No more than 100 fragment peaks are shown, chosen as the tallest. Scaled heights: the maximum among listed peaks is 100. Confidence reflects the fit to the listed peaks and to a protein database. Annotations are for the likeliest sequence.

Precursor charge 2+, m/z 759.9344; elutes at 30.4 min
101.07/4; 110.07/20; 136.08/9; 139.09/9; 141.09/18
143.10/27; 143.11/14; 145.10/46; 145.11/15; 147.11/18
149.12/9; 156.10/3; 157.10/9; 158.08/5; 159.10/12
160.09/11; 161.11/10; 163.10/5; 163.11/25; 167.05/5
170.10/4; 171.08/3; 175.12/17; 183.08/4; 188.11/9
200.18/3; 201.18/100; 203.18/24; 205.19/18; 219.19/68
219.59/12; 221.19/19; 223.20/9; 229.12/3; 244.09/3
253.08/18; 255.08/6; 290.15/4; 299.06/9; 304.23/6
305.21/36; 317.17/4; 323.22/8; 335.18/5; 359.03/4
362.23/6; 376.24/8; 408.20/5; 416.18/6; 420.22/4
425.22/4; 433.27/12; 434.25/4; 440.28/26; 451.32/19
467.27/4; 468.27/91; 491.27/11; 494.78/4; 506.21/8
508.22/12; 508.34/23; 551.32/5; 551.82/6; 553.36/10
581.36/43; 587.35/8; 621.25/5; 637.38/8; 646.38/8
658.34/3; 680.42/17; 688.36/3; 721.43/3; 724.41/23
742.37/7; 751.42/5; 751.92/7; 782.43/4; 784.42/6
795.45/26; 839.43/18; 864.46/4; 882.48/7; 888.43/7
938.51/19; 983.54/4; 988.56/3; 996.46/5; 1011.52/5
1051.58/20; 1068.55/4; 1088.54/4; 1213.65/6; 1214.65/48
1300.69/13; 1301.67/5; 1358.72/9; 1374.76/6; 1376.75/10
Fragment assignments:
ion	m/z
b(1)	468.27
b(2)	581.36
cleaved tag	305.21
b(4)	795.45
a(1)	440.28
y(2)	508.34
y(4)	724.41
y(7)	1051.58
y(1)	451.32
y(6)	938.51
y(5)	839.43
b(3)	680.42
a(2)	553.36
imm(Y)	136.08
y(3)	637.38
b(5)	882.48
precursor-NH3(2+) 13C	751.92
precursor-NH3(2+)	751.42
b(6)	1011.52
b(7)	1068.55
y(5)(2+)	420.22
b(5)-H2O	864.46
Possible peptides:
  (itraq8)-YIVDSEGK(itraq8) 0.99
Modified residues: an iTRAQ 8-plex tag on the N-terminus and an iTRAQ 8-plex tag on K8
Share of listed intensity explained: 32%
Bonds covered: 7 of 7
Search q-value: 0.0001
Stretches of unproven order: none

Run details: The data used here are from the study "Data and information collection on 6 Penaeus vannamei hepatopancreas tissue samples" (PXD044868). The origin of the sample is Penaeus vannamei. The proteins underwent trypsin digestion. Tandem mass spectra were obtained on Q Exactive HF.